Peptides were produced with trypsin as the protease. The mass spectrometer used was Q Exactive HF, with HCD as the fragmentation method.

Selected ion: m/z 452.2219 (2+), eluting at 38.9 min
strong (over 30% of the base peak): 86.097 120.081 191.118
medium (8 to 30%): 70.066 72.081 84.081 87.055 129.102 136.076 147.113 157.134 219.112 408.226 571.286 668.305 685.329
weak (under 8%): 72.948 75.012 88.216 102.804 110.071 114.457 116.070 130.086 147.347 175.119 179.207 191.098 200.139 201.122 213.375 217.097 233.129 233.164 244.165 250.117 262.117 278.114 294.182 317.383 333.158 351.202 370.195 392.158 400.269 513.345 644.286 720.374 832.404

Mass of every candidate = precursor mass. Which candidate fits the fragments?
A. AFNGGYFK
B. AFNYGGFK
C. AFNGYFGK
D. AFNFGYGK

Answer: B, AFNYGGFK.

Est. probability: 0.99
What each peak is: {"84.081": "imm K-17", "87.055": "imm N", "120.081": "imm F", "129.102": "y1-18", "130.086": "y1-17", "136.076": "imm Y", "147.113": "y1", "191.118": "a2", "219.112": "b2", "250.117": "internal NY-28", "262.117": "internal FN", "278.114": "internal NY", "294.182": "y2", "333.158": "b3", "351.202": "y3", "392.158": "internal NYGG", "408.226": "y4", "571.286": "y5", "668.305": "y6-17", "685.329": "y6", "832.404": "y7"}